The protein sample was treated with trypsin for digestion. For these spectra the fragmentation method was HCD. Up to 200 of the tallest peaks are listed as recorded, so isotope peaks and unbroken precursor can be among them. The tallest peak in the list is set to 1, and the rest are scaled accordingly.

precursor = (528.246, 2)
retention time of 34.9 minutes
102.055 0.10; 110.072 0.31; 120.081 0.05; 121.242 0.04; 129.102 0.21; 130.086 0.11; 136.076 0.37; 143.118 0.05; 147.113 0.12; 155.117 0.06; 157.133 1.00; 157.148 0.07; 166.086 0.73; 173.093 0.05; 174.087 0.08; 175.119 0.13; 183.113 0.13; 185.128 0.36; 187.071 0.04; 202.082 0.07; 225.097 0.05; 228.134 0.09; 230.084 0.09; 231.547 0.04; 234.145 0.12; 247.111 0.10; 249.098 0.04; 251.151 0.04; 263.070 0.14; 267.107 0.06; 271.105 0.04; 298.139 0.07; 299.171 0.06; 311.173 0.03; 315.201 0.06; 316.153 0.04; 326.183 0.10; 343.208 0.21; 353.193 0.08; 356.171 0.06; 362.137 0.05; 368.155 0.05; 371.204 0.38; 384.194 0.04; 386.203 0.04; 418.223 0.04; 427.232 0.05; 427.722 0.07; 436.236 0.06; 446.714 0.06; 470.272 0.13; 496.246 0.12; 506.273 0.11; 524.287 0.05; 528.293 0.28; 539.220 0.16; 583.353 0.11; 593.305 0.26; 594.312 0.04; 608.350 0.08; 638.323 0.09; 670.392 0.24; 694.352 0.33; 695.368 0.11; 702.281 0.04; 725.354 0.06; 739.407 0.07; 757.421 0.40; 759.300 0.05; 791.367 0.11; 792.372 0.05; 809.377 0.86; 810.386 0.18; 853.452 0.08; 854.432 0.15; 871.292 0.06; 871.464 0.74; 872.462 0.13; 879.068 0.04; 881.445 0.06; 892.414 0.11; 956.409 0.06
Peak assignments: [(175.119, "y1 +R"), (343.208, "y3 +PA"), (506.273, "y4 +Y"), (593.305, "y5 +S"), (694.352, "y6 +T"), (809.377, "y7 +D"), (956.409, "y8 +M(+15.99)"), (247.111, "b2 +VM(+15.99)"), (362.137, "b3 +D"), (326.183, "y3-17"), (791.367, "y7-18"), (892.414, "y8-64"), (183.113, "b2-64"), (298.139, "b3-64"), (496.246, "prec-64^2+"), (136.076, "imm(Y)"), (594.312, "y5 isotope"), (792.372, "y7-18 isotope"), (810.386, "y7 isotope")]
Assignment: VM(+15.99)DTSYPAR - firm
Calculated monoisotopic mass: 1054.4753 Da; Explained intensity: 29%; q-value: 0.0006; Neutral mass: 1054.477 Da; Order not shown by the fragments: P7-A8